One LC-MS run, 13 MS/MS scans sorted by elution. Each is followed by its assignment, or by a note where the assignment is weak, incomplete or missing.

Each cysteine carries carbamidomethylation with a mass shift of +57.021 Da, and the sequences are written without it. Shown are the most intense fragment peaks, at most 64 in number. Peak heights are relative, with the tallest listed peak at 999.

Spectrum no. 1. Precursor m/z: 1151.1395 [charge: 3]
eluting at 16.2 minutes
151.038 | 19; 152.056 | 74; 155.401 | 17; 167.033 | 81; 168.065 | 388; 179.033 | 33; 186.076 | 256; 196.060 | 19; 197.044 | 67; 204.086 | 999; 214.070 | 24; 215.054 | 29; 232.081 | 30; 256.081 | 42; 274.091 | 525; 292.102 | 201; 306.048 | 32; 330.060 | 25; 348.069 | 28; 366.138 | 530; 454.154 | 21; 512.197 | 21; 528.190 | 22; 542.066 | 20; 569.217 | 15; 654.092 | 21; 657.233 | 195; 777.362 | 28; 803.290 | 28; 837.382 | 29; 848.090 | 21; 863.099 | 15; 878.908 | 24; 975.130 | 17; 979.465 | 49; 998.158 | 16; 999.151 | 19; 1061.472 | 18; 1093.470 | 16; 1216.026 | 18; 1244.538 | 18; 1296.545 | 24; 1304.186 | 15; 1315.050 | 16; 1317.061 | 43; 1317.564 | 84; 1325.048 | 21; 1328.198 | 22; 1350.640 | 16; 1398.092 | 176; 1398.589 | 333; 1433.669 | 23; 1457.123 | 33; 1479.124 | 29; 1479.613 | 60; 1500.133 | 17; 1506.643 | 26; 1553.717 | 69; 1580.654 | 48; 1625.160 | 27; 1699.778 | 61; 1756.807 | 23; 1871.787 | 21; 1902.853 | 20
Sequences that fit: no confident match

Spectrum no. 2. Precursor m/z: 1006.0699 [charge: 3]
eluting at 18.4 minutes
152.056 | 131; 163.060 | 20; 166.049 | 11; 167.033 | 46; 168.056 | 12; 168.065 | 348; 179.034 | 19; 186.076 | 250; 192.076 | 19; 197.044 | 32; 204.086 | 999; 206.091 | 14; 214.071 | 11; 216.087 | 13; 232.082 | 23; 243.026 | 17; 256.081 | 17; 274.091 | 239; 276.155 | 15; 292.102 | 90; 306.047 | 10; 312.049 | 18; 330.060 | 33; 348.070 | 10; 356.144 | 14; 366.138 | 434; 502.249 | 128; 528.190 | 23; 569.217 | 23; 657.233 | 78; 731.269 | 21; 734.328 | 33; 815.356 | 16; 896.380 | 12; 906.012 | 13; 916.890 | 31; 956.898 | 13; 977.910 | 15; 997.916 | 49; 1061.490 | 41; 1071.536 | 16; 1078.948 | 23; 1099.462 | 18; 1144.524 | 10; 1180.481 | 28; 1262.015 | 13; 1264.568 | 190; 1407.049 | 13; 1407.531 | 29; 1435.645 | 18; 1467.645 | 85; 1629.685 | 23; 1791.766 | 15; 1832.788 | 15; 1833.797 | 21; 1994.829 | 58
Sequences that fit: {"VN[Glycan:HexNAc5Hex4NeuAc1]CSVPEEK": "90%"}
Fragment assignments:
168.065  ox HexNAc-2H2O
186.076  ox HexNAc-H2O
204.086  ox HexNAc
274.091  ox NeuAc-H2O
276.155  y_2
292.102  ox NeuAc
356.144  b_3-H2O
366.138  ox HexHexNAc
502.249  y_4
528.190  ox Hex2HexNAc
657.233  ox HexHexNAcNeuAc
734.328  Y2^2
815.356  Y3^2
896.380  Y4^2
1061.490  Y0
1264.568  Y1
1467.645  Y2
1629.685  Y3
1791.766  Y4

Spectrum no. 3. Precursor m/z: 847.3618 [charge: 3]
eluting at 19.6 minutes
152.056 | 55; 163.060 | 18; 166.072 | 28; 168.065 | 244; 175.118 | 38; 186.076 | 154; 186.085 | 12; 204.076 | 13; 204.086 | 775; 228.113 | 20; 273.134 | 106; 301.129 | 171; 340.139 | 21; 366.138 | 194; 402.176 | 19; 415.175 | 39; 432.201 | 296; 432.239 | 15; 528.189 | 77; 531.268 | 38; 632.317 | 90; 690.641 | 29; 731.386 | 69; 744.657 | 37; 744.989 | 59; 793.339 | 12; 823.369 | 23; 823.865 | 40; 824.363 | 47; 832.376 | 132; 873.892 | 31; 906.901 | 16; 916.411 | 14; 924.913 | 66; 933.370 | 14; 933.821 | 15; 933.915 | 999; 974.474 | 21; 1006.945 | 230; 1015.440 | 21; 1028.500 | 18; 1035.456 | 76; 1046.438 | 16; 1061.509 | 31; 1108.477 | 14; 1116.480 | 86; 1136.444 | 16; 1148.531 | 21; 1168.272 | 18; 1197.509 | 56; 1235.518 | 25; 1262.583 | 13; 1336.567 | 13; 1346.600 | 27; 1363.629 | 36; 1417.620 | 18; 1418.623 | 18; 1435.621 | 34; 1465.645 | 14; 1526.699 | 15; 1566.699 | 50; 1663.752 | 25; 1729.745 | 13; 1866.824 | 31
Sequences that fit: {"HYTN[Glycan:HexNAc2Hex2Fuc1]SSQDVTVPCR": "90%"}
Fragment assignments:
168.065  ox HexNAc-2H2O
175.118  y_1
186.076  ox HexNAc-H2O
204.086  ox HexNAc
273.134  a_2
301.129  b_2
366.138  ox HexHexNAc
402.176  b_3
415.175  y_3-NH3
432.201  y_3
528.189  ox Hex2HexNAc
531.268  y_4
632.317  y_5
690.641  Y2^3
731.386  y_6
744.657  Y3^3
744.989  Y3^3 iso1
832.376  Y0^2
933.370  b_8
933.915  Y1^2
974.474  y_8
1006.945  Y1+Fuc^2
1035.456  Y2^2
1061.509  y_9
1108.477  Y2+Fuc^2
1148.531  y_10
1197.509  Y4^2
1262.583  y_11
1346.600  y_12-NH3
1363.629  y_12
1526.699  y_13
1663.752  Y0
1866.824  Y1

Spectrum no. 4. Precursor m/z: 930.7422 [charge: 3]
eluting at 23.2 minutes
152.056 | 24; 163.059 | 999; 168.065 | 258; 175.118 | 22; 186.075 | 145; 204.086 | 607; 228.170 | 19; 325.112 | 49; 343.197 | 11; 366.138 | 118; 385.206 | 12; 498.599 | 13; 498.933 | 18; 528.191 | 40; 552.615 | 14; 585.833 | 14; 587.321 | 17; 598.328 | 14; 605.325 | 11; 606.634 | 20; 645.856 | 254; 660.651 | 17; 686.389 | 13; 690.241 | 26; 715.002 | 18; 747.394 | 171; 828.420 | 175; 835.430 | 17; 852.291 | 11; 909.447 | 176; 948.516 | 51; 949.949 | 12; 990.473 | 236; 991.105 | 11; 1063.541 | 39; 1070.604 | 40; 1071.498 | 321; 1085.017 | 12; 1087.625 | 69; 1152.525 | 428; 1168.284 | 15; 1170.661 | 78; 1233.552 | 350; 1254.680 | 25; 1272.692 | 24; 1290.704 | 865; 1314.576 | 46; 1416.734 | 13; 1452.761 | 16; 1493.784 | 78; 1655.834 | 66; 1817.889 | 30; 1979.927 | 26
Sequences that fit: {"VKDLMVIN[Glycan:HexNAc2Hex8]R": "90%"}
Fragment assignments:
168.065  ox HexNAc-2H2O
175.118  y_1
186.075  ox HexNAc-H2O
204.086  ox HexNAc
228.170  b_2
343.197  b_3
366.138  ox HexHexNAc
498.599  Y2^3
498.933  Y2^3 iso1
528.191  ox Hex2HexNAc
552.615  Y3^3
587.321  b_5
606.634  Y4^3
645.856  Y1^2
660.651  Y5^3
686.389  b_6
747.394  Y2^2
828.420  Y3^2
909.447  Y4^2
990.473  Y5^2
1087.625  Y0
1290.704  Y1
1493.784  Y2
1655.834  Y3
1817.889  Y4
1979.927  Y5

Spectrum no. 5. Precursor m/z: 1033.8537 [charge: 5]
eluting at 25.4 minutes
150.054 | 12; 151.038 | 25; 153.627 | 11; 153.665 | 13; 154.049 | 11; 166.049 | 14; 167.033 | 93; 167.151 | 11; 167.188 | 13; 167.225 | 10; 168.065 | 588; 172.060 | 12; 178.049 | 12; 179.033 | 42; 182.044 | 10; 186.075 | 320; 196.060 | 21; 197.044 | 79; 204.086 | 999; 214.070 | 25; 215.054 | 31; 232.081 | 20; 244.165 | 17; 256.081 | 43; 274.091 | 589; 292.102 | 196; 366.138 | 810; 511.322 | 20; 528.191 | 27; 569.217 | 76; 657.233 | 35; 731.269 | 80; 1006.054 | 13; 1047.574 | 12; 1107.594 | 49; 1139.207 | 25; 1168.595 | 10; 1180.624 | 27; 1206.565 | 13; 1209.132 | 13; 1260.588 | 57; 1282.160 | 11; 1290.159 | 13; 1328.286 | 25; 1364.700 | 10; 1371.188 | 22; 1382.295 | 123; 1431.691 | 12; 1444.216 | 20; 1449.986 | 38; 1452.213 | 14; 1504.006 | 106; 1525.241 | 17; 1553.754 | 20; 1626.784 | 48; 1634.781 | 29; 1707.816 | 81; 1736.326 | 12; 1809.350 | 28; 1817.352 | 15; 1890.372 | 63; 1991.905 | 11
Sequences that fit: none found

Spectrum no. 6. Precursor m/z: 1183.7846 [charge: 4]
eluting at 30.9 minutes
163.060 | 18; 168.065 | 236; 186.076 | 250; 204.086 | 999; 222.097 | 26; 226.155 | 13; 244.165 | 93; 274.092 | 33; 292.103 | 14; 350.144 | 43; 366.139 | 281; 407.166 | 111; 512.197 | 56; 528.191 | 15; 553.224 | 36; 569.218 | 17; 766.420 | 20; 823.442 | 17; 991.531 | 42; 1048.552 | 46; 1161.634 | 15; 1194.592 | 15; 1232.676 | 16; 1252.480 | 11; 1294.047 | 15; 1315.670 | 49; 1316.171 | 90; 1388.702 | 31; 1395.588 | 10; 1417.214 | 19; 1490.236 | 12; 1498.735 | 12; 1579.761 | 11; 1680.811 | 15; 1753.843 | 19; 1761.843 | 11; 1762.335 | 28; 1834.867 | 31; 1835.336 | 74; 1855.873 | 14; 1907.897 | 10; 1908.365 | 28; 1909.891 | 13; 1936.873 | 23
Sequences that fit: unidentified

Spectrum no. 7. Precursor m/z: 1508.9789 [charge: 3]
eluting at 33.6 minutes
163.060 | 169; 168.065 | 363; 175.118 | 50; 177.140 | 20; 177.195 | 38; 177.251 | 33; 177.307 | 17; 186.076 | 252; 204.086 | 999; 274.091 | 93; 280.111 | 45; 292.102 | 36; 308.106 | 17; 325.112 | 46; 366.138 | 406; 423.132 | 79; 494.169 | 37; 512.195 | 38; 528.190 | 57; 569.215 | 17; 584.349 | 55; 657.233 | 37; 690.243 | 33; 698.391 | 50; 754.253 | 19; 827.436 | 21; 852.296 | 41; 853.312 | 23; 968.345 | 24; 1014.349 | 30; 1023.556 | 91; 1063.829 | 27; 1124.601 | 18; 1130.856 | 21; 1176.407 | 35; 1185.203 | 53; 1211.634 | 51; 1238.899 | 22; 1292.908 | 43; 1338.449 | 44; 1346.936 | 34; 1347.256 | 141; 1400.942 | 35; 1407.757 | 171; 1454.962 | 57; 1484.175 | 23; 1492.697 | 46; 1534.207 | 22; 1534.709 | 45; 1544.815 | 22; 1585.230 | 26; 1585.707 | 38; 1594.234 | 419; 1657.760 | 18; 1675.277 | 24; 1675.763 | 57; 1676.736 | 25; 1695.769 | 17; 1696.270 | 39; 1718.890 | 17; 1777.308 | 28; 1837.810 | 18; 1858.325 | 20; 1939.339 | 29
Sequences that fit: {"CFDAMEVDALNSSHPVSTPVENPAQIR with an N-glycan of about 1541 Da, composition not settled": "90%"}
Fragment assignments:
168.065  ox HexNAc-2H2O
175.118  y_1
186.076  ox HexNAc-H2O
204.086  ox HexNAc
280.111  a_2
308.106  b_2
366.138  ox HexHexNAc
423.132  b_3
494.169  b_4
528.190  ox Hex2HexNAc
584.349  y_5
698.391  y_6
754.253  b_6
827.436  y_7
853.312  b_7
968.345  b_8
1023.556  y_9
1124.601  y_10
1130.856  Y2^3
1211.634  y_11
1292.908  Y5^3
1407.757  y_13
1492.697  Y0^2
1544.815  y_14
1594.234  Y1^2
1695.769  Y2^2
1696.270  Y2^2 iso1
1718.890  y_16

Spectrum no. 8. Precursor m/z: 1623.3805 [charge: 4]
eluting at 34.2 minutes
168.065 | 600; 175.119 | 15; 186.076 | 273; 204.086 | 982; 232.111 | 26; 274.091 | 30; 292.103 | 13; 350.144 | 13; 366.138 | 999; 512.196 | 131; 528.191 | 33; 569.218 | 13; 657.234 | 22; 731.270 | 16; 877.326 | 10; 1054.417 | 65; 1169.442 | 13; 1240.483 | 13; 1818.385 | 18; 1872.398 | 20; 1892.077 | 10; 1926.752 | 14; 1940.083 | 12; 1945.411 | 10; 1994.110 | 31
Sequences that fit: no peptide assigned

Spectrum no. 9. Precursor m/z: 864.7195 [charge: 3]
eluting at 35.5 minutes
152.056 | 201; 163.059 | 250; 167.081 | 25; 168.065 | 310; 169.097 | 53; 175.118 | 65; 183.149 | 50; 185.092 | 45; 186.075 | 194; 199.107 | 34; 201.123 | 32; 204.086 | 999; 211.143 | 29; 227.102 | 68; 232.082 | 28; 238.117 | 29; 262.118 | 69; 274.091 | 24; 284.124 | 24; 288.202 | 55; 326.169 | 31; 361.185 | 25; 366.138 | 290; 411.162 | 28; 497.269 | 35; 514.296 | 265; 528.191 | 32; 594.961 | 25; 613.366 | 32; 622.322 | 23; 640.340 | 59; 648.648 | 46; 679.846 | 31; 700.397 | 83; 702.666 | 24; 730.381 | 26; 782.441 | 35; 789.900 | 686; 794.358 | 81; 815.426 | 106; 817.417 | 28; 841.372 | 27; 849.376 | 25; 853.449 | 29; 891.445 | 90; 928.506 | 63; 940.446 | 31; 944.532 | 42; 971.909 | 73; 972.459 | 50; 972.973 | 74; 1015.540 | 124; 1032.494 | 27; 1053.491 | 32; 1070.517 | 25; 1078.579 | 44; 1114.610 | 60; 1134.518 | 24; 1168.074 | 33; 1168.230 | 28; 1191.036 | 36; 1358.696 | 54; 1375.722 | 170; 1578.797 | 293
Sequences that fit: {"FN[Glycan:HexNAc2Hex5]VSLDSVPELR": "90%"}
Fragment assignments:
168.065  ox HexNAc-2H2O
175.118  y_1
186.075  ox HexNAc-H2O
199.107  int(PE-CO)
201.123  int(SL)
204.086  ox HexNAc
227.102  int(PE)
262.118  b_2
288.202  y_2
326.169  int(VPE)
361.185  b_3
366.138  ox HexHexNAc
497.269  y_4-NH3
514.296  y_4
528.191  ox Hex2HexNAc
613.366  y_5
648.648  Y3^3
700.397  y_6
702.666  Y4^3
789.900  Y1^2
815.426  y_7
891.445  Y2^2
928.506  y_8
972.459  Y3^2
1015.540  y_9
1053.491  Y4^2
1070.517  b_10-H2O
1114.610  y_10
1134.518  Y5^2
1375.722  Y0
1578.797  Y1

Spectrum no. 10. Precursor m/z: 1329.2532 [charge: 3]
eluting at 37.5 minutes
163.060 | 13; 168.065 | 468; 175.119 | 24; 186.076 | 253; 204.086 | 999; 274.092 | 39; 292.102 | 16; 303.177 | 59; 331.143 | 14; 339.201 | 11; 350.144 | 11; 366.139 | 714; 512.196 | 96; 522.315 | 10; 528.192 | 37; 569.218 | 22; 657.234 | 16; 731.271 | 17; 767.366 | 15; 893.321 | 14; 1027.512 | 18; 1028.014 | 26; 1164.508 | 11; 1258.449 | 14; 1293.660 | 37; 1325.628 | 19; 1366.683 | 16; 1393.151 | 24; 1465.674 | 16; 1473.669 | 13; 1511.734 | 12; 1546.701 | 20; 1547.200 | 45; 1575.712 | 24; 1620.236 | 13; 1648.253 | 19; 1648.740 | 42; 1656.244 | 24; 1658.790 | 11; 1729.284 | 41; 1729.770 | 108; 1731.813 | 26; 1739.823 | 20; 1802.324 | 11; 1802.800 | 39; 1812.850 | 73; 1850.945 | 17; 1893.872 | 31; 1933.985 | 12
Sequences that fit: {"GLCVLSVGANLTTFDGAR carrying about 2134 Da of N-glycan of unsettled composition, taking the precursor as the M+1 isotope peak": "90%"}
Fragment assignments:
168.065  ox HexNAc-2H2O
175.119  y_1
186.076  ox HexNAc-H2O
204.086  ox HexNAc
303.177  y_3
331.143  b_3
366.139  ox HexHexNAc
512.196  ox HexHexNAcFuc
528.192  ox Hex2HexNAc
767.366  y_7
1027.512  Y1^2
1028.014  Y1^2 iso1
1658.790  b_17-H2O
1850.945  Y0

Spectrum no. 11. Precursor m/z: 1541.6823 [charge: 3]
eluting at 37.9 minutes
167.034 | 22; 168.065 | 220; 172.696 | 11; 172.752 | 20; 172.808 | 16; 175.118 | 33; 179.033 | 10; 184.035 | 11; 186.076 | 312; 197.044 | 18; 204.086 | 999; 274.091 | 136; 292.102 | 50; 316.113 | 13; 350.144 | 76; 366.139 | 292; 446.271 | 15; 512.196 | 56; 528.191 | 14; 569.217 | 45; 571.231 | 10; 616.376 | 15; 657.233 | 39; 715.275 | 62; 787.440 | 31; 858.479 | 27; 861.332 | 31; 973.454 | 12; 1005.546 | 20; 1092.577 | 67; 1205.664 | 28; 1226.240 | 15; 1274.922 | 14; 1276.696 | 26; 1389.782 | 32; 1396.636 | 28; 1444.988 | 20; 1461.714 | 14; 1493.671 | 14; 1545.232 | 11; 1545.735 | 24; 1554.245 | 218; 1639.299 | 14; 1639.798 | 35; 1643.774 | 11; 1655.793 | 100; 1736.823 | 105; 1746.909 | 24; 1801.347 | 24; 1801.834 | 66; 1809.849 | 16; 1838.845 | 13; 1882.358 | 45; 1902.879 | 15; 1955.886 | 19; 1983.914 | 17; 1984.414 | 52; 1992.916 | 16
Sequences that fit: {"ADEATTQKQSGEDNQDLAISFAGNGLSALR plus O-linked sugar of composition HexNAc3Hex2NeuAc2 (+1515.535 Da), site not determined": "90%"}
Fragment assignments:
168.065  ox HexNAc-2H2O
175.118  y_1
186.076  ox HexNAc-H2O
204.086  ox HexNAc
274.091  ox NeuAc-H2O
292.102  ox NeuAc
316.113  b_3
366.139  ox HexHexNAc
446.271  y_4
528.191  ox Hex2HexNAc
571.231  b_6-H2O
616.376  y_6
657.233  ox HexHexNAcNeuAc
787.440  y_8
858.479  y_9
973.454  b_9
1005.546  y_10
1092.577  y_11
1205.664  y_12
1276.696  y_13
1389.782  y_14
1554.245  Y0^2
1655.793  Y1^2
1746.909  y_17

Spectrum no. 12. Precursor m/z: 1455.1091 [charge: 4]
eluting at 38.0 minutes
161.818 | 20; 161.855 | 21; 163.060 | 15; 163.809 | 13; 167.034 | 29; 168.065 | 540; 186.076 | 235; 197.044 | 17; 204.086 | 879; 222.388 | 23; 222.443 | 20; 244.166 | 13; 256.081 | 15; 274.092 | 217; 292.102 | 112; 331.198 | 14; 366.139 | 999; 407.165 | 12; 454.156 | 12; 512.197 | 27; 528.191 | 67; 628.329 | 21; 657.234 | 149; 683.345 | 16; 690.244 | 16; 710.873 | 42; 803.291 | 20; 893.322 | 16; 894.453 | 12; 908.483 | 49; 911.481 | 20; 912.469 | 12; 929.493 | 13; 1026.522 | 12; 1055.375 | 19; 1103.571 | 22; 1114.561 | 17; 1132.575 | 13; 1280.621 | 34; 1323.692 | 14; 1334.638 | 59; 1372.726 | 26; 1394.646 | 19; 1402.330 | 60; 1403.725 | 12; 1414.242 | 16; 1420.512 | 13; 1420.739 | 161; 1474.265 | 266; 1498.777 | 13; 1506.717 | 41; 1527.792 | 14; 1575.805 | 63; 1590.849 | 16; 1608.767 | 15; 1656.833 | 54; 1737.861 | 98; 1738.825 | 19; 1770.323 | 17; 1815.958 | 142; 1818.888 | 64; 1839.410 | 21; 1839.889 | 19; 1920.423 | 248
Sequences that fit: no confident match

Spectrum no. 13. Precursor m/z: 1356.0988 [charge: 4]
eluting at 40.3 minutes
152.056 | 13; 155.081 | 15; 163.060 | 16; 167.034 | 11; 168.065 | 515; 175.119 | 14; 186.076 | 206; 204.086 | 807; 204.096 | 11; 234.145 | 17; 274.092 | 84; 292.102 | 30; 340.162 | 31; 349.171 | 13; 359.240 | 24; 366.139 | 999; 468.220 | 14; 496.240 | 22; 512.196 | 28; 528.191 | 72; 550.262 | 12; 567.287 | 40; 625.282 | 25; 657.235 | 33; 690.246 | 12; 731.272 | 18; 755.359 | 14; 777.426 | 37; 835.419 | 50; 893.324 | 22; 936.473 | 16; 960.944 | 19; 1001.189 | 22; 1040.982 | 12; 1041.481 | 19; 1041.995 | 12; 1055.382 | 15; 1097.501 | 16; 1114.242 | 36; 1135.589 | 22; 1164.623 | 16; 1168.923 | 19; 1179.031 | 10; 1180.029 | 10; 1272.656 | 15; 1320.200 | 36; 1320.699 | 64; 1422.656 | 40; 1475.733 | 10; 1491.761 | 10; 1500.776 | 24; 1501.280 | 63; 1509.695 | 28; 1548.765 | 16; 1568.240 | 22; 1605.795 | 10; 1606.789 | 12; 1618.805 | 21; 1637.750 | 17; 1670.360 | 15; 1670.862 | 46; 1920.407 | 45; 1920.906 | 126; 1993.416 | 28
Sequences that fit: unassigned

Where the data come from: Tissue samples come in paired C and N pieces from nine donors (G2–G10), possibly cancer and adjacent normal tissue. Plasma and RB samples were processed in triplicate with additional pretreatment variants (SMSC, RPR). The digesting enzyme was trypsin. Which fragmentation method? HCD.